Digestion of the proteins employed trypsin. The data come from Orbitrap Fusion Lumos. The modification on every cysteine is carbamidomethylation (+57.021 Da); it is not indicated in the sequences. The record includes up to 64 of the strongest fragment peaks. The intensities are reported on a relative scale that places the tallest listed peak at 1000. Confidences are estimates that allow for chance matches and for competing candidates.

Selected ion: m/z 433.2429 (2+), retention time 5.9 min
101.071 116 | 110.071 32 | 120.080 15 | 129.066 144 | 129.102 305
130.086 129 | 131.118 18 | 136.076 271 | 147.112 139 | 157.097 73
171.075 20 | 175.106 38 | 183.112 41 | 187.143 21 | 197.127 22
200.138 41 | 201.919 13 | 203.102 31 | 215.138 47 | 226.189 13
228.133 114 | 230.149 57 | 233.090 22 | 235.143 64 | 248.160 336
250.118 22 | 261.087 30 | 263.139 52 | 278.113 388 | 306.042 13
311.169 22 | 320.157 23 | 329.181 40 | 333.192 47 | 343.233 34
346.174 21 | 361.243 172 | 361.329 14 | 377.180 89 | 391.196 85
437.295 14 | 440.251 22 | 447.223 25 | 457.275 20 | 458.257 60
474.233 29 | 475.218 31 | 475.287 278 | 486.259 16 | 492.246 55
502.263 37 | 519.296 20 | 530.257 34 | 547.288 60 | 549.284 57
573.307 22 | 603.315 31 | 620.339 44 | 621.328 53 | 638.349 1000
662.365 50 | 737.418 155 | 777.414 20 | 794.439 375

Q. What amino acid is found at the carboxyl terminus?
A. K (lysine).

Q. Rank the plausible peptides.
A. AGVYNLTK (99%)

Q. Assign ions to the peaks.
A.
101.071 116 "a2" | 110.071 32 "unknown" | 120.080 15 "unknown" | 129.066 144 "b2" | 129.102 305 "y1-H2O"
130.086 129 "y1-NH3" | 131.118 18 "unknown" | 136.076 271 "imm(Y)" | 147.112 139 "y1" | 157.097 73 "int(GV)"
171.075 20 "unknown" | 175.106 38 "unknown" | 183.112 41 "unknown" | 187.143 21 "int(LT-CO)" | 197.127 22 "int(LT-H2O)"
200.138 41 "a3" | 201.919 13 "unknown" | 203.102 31 "unknown" | 215.138 47 "int(LT)" | 226.189 13 "unknown"
228.133 114 "b3" | 230.149 57 "y2-H2O" | 233.090 22 "unknown" | 235.143 64 "int(VY-CO)" | 248.160 336 "y2"
250.118 22 "int(YN-CO)" | 261.087 30 "unknown" | 263.139 52 "int(VY)" | 278.113 388 "int(YN)" | 306.042 13 "unknown"
311.169 22 "y5-NH3^2+" | 320.157 23 "int(GVY)" | 329.181 40 "int(NLT)" | 333.192 47 "unknown" | 343.233 34 "y3-H2O"
346.174 21 "unknown" | 361.243 172 "y3" | 361.329 14 "unknown" | 377.180 89 "int(VYN)" | 391.196 85 "b4"
437.295 14 "unknown" | 440.251 22 "unknown" | 447.223 25 "unknown" | 457.275 20 "y4-H2O" | 458.257 60 "y4-NH3"
474.233 29 "unknown" | 475.218 31 "unknown" | 475.287 278 "y4" | 486.259 16 "unknown" | 492.246 55 "int(YNLT)"
502.263 37 "unknown" | 519.296 20 "unknown" | 530.257 34 "unknown" | 547.288 60 "unknown" | 549.284 57 "unknown"
573.307 22 "unknown" | 603.315 31 "unknown" | 620.339 44 "y5-H2O" | 621.328 53 "y5-NH3" | 638.349 1000 "y5"
662.365 50 "unknown" | 737.418 155 "y6" | 777.414 20 "y7-NH3" | 794.439 375 "y7"

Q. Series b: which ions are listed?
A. b2, b3 and b4.